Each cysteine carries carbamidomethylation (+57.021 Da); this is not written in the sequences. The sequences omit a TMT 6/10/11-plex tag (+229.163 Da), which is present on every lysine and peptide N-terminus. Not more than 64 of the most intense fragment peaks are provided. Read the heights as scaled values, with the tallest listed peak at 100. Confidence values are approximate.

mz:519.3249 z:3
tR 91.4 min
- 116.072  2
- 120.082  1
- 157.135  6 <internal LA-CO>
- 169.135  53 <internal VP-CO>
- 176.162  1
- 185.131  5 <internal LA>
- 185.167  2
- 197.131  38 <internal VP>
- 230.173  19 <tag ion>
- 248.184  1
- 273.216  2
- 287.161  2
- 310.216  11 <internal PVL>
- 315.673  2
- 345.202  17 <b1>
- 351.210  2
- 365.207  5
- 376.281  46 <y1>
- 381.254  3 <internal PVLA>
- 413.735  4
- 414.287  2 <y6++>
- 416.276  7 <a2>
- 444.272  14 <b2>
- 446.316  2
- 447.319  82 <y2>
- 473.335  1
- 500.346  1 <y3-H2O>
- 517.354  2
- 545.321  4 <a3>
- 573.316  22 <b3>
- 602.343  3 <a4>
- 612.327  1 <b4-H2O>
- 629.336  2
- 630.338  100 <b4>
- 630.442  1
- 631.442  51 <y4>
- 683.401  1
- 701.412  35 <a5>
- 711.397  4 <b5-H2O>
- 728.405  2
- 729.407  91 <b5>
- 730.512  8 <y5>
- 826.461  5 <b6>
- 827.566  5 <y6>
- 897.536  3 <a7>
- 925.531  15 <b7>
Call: DVEGVPVLAAK - 99%
Formula: C65[13C]8H124N14[15N]2O20
Theoretical neutral mass: 1554.9387 Da
Precursor error: +9.1 ppm
Matched intensity: 95%
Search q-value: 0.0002
Order not fixed by the main ion series: L8-A9

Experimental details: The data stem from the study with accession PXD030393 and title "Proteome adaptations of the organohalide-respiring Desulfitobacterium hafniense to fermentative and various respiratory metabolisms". Material from Desulfitobacterium hafniense DCB-2 was analysed. Sample conditions: strain: DCB-2; material: cells; extract: OFF-Gel peptide fraction; fraction: 01. The protease here was trypsin. MS2 spectra: HCD, acquired on Orbitrap Fusion Lumos.